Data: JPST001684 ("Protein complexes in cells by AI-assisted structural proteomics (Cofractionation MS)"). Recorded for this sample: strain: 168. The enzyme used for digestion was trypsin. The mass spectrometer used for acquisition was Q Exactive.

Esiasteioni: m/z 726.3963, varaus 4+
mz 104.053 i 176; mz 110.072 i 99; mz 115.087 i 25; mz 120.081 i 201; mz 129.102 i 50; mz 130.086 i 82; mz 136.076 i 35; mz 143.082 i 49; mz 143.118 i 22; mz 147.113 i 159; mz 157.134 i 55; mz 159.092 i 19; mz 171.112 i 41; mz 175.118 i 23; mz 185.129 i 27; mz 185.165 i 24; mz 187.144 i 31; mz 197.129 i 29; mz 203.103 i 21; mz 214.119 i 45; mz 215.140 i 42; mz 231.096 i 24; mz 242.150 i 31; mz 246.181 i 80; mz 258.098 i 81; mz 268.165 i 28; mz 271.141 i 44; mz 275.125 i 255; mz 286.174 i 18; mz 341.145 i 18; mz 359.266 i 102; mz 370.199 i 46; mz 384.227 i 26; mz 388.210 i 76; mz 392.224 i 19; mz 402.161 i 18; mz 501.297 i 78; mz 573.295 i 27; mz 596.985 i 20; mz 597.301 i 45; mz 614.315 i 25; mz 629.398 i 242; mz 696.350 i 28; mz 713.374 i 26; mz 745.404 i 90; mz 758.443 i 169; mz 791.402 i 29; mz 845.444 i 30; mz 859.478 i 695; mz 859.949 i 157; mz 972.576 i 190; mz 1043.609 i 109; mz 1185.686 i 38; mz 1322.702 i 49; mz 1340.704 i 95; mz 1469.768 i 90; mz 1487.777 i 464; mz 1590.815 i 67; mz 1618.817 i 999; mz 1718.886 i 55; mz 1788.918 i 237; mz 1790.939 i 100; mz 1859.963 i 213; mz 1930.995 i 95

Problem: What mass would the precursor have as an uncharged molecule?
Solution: Evaluating 4 × (m/z − 1.00728) gives 2901.556 Da.

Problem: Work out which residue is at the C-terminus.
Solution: K, that is, lysine.

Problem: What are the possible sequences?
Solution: HHIIPDRIEAGTFMVAAAITEGNVLVK (firm, 99%)

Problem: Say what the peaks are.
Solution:
y1+: 147.113
y2+: 246.181
y3+: 359.266
y6+: 629.398
y7+: 758.443
y9+: 972.576
y10+: 1043.609
y12+: 1185.686
b2+: 275.125
b3+: 388.210
b4+: 501.297
b6+: 713.374
b12+: 1340.704
b13+: 1487.777
b14+: 1618.817
b15+++: 573.295
b16+: 1788.918
b16+++: 596.985
b17+: 1859.963
b18+: 1930.995
y1-H2O+: 129.102
y1-NH3+: 130.086
b3-H2O+: 370.199
b12-H2O+: 1322.702
b13-H2O+: 1469.768
a14+: 1590.815
int(AA-CO): 115.087
int(AA): 143.082
int(VA-CO): 143.118
int(AI-CO): 157.134
int(VA): 171.112
int(AI): 185.129
int(IT-CO): 187.144
int(IT-H2O): 197.129
int(TE-CO): 203.103
int(NV): 214.119
int(IT): 215.140
int(TE): 231.096
int(VAA): 242.150
int(GNV): 271.141
int(GNVL): 384.227
int(TEGN): 402.161
imm(M): 104.053
imm(H): 110.072
imm(F): 120.081

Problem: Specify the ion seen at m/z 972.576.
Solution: It is y9+ at m/z 972.576: the last 9 residues (ITEGNVLVK), charge 1+.